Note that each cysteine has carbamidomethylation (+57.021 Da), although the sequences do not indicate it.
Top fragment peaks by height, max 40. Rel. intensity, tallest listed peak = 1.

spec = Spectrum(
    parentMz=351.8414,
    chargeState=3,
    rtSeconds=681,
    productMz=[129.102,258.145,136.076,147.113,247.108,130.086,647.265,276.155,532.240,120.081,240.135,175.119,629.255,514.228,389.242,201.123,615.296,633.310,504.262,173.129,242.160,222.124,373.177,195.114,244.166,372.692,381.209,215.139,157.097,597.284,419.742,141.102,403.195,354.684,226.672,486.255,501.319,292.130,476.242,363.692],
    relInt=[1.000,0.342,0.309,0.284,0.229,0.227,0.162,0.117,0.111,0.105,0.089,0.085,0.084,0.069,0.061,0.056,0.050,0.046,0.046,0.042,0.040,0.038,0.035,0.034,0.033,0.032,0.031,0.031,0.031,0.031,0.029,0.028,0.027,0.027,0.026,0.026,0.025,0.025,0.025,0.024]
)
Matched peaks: 147.11 y1 +K; 276.16 y2 +E; 389.24 y3 +L; 504.26 y4 +D; 633.31 y5 +E; 381.21 y6++ +K; 129.10 y1-H2O; 130.09 y1-NH3; 258.15 y2-H2O; 486.26 y4-H2O; 615.30 y5-H2O; 372.69 y6-NH3++; 403.20 b3-H2O; 532.24 b4-H2O; 647.27 b5-H2O; 136.08 imm(Y)
Proposed peptides:
1. EYKEDLEK (confidence 0.99)
Elemental formula: C46H72N10O18
Theoretical neutral mass: 1052.5026 Da
Mass error: -0.2 ppm
Protein: PAX3- and PAX7-binding protein 1 (PAXBP1, Q9Y5B6)
Measured neutral mass: 1052.502 Da
Order not shown by the fragments: E1-Y2

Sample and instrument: Derived from Homo sapiens. Cleavage enzyme: trypsin. The mass spectrometer used was Orbitrap Exploris 480, with HCD as the fragmentation method.